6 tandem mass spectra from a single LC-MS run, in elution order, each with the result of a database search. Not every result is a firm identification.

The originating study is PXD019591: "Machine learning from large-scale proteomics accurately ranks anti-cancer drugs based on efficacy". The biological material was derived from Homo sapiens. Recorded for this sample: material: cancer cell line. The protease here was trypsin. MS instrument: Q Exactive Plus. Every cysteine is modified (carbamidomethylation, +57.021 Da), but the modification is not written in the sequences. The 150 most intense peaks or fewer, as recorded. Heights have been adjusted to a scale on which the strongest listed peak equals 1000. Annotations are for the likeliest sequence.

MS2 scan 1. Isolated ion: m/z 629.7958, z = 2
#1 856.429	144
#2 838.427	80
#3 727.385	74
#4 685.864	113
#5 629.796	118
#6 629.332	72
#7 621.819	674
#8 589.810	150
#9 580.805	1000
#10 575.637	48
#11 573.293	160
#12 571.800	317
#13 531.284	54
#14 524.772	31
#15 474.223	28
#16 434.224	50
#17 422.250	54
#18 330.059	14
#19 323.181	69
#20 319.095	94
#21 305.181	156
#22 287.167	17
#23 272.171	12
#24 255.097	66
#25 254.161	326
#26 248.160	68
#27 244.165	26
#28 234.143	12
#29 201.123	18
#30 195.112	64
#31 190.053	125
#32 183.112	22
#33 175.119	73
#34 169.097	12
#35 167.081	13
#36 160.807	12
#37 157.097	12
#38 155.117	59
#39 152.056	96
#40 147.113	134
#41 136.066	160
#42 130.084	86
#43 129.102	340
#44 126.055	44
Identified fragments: y1 +K 147.113, y2 +T 248.160, y3 +G 305.181, y4 +E 434.224, y8 838.427, b2 +RP 254.161, y1-H2O 129.102, y1-NH3 130.084, y3-H2O 287.167, b3-H3PO4 323.181, b4-H3PO4 422.250, b7-H3PO4 727.385, b8-H3PO4 856.429, precursor-H3PO4++ 580.805, precursor++ 629.796
ID: RPS(ph)VSFAEGTK
Confidence: 98%
Modifications: phosphorylation on S3; Bond coverage: 6 of 10; Stretches of unproven order: R1-P2, V4-A7

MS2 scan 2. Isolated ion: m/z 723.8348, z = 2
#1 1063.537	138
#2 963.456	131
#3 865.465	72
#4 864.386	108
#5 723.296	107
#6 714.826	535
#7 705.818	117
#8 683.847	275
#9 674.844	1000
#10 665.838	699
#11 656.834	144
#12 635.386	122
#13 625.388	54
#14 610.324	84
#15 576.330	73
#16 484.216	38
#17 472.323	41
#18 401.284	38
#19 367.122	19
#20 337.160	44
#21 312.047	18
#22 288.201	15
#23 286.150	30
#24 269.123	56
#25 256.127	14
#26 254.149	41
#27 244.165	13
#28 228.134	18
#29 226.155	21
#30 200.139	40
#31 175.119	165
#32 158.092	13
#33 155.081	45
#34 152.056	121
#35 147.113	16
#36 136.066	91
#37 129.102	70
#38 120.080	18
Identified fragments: y1 +R 175.119, y2 +L 288.201, y3 +L 401.284, y4 +A 472.323, y5 +Y 635.386, b2 +ER 286.150, y1-NH3 158.092, y9-H3PO4 1063.537, y10-H3PO4++ 610.324, b2-NH3 269.123, b4-H3PO4 484.216, precursor-H3PO4++ 674.844, precursor-H2O++ 714.826
ID: ERS(ph)ETEYALLR
Confidence: 90%
Runners-up: ERSET(ph)EYALLR (5%)
These differ only in where the modification sits.
Modifications: phosphorylation on S3; Bond coverage: 6 of 10; Stretches of unproven order: E1-R2, S3-E6

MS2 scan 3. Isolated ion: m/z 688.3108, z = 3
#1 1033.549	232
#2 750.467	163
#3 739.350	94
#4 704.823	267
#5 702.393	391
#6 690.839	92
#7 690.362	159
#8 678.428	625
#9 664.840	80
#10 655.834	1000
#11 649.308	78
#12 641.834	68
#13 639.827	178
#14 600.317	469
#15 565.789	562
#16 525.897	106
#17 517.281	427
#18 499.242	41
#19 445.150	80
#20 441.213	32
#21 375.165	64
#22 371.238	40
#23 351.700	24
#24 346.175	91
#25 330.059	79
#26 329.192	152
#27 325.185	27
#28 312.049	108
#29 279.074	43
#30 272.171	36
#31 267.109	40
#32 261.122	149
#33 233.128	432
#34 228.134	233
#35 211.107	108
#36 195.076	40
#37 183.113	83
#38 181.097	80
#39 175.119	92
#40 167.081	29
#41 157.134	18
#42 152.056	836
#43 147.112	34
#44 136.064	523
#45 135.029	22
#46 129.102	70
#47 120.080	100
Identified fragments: y1 +R 175.119, y3 +PG 329.192, y6 +PLY 702.393, y6++ 351.700, y9 +PPH 1033.549, y9++ 517.281, y11++ +PS(ph) 649.308, b2 +LN 228.134, b3 +P 325.185, y11-H3PO4++ 600.317, y13-H3PO4++ 739.350, b2-NH3 211.107, NPY internal 375.165
ID: LNPYPT(ph)PS(ph)PPHPLYPGR
Confidence: 95%
Modifications: phosphorylation on T6 and phosphorylation on S8; Bond coverage: 7 of 16; Stretches of unproven order: L1-N2, Y4-T6, P7-S8, P9-H11, P12-Y14, P15-G16

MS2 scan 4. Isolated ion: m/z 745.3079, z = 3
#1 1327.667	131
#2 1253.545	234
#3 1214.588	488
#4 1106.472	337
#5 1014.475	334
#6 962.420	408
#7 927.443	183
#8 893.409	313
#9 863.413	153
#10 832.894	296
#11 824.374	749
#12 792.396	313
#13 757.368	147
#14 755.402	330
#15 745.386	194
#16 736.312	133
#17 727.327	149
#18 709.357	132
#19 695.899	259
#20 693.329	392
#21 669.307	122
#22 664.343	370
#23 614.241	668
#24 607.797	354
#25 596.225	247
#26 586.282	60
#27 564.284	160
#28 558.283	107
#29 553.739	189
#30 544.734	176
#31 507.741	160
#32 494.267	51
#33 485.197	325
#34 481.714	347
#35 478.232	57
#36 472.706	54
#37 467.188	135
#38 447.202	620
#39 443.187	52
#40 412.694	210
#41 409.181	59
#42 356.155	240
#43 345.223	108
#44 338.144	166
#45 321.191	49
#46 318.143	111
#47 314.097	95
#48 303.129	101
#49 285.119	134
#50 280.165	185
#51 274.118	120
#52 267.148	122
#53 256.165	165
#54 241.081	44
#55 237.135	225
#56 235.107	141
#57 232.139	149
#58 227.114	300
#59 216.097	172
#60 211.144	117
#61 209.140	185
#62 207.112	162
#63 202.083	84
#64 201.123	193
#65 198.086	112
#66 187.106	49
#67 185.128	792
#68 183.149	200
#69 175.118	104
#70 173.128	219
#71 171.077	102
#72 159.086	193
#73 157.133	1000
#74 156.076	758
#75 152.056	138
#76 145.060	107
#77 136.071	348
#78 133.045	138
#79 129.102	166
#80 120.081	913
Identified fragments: y1 +H 156.076, y2 +A 227.114, y3 +E 356.155, y4 +E 485.197, y5 +E 614.241, y6 +I 727.327, y7 +P 824.374, y7++ 412.694, b2 +AL 185.128, b3 +A 256.165, b6 +SNT 558.283, b8 +SF 792.396, y3-H2O 338.144, y4-H2O 467.188, y5-H2O 596.225, y8-H3PO4 893.409, y8-H3PO4++ 447.202, a2 157.133, SG internal 145.060, PI-CO internal 183.149, NT-H2O internal 198.086, SN internal 202.083, SF-CO internal 207.112, PI internal 211.144, NT internal 216.097, SF internal 235.107, SNT-H2O internal 285.119, SNT internal 303.129, PIEEEA internal 669.307, imm. F 120.081
ID: ALASNTSFFSGCS(ph)PIEEEAH
Confidence: 90%
Runners-up: ALASNTSFFS(ph)GCSPIEEEAH (5%)
These differ only in where the modification sits.
Modifications: phosphorylation on S13; Bond coverage: 11 of 19; Stretches of unproven order: A1-L2, S4-T6, S7-F8, F9-S13

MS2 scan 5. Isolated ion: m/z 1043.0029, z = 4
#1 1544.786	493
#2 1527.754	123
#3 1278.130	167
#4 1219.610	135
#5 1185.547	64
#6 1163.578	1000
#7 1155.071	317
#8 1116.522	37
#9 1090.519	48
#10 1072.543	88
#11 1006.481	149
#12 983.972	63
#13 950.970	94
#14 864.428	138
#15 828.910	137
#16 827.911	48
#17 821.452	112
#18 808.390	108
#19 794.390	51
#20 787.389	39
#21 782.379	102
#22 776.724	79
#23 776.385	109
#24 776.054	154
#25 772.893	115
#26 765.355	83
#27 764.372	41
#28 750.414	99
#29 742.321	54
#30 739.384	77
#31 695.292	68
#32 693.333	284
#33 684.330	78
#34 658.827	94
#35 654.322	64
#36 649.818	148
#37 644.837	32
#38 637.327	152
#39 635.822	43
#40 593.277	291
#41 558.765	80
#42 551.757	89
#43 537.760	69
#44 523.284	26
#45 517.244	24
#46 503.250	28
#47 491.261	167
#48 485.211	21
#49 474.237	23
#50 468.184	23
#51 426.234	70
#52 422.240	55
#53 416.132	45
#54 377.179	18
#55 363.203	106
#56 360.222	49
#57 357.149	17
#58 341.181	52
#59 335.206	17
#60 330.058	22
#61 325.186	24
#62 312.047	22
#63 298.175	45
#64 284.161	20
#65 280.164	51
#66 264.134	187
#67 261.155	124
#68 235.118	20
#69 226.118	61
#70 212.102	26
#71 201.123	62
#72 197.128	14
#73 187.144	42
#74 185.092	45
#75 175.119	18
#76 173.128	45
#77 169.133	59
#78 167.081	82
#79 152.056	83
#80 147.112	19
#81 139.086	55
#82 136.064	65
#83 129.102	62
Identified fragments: y1 +K 147.112, y2 +N 261.155, y3 +V 360.222, y4 +Y 523.284, y5 +N 637.327, y6 +I 750.414, y7 +A 821.452, y9 +NH 1072.543, y10 +F 1219.610, y13 +PVE 1544.786, y13++ 772.893, y16++ +NNQ 950.970, y20++ 1163.578, y20+++ 776.054, y23++ +GTA 1278.130, y1-H2O 129.102, y13-NH3 1527.754, y13-NH3++ 764.372, y14-H2O++ 827.911, y17-NH3++ 1006.481, y20-NH3++ 1155.071, b2-H3PO4 167.081, b3-H3PO4 264.134, b4-H3PO4 363.203, b5-H3PO4 491.261, b10-H3PO4++ 551.757, b12-H3PO4++ 658.827, b13-H2O++ 742.321, b15-H3PO4++ 787.389, PV-CO internal 169.133, VT-CO internal 173.128, PS internal 185.092, PV internal 197.128, VT internal 201.123, QP internal 226.118, PH internal 235.118, PVT-H2O internal 280.164, PVT internal 298.175, PVQ internal 325.186, QNN internal 357.149, NYV internal 377.179, PHT(ph) internal 416.132, PPVQ internal 422.240, PSLQ internal 426.234, QNNQ internal 485.211, PSLQNN internal 654.322, y20+++ isotope 776.385, y20+++ 2nd isotope 776.724
ID: S(ph)PPVQPHT(ph)PVTISLGTAPSLQNNQPVEFNHAINYVNK
Confidence: 85%
Runners-up: S(ph)PPVQPHTPVT(ph)ISLGTAPSLQNNQPVEFNHAINYVNK (5%)
These differ only in where the modification sits.
Modifications: phosphorylation on S1 and phosphorylation on T8; Bond coverage: 13 of 36; Stretches of unproven order: S1-L14, G15-A17, P18-Q21, N22-Q24, P25-E27, N29-H30

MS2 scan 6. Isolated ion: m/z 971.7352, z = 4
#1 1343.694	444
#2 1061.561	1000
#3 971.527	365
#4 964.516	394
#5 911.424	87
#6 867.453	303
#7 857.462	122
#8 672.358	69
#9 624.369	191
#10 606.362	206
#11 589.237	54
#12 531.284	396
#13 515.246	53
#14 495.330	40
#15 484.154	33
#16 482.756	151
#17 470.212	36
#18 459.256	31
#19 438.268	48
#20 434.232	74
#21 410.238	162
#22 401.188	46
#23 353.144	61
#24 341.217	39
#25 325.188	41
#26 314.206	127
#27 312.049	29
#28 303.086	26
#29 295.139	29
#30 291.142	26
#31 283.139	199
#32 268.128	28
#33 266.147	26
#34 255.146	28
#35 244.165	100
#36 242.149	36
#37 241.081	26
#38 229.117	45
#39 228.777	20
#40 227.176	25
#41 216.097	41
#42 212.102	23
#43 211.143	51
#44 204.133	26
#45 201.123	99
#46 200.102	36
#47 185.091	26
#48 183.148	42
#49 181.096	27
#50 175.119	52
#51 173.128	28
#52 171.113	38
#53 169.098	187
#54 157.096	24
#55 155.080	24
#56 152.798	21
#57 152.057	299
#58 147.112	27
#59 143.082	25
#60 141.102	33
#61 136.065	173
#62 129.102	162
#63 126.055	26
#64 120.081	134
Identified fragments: y1 +K 147.112, y2 +P 244.165, y8 867.453, y8++ 434.232, y9 +P 964.516, y9++ 482.756, y10 +P 1061.561, y10++ 531.284, y13 +PAN 1343.694, y13++ 672.358, b3++ +KPS 157.096, b7 911.424, y1-H2O 129.102, PA-CO internal 141.102, PA internal 169.098, SL-CO internal 173.128, PS internal 185.091, SL internal 201.123, NP internal 212.102, LL internal 227.176, EV internal 229.117, LQ internal 242.149, PAN internal 283.139, SLL internal 314.206, PALQ internal 410.238, PALQLT internal 624.369, imm. F 120.081
ID: KPSLLY(ph)EGFESPTMASVPALQLTPANPPPPEVSNPK
Confidence: 20%
Runners-up: KPS(ph)LLYEGFESPTMASVPALQLTPANPPPPEVSNPK (20%); KPSLLYEGFES(ph)PTMASVPALQLTPANPPPPEVSNPK (15%); something unlisted (45%)
These differ only in where the modification sits.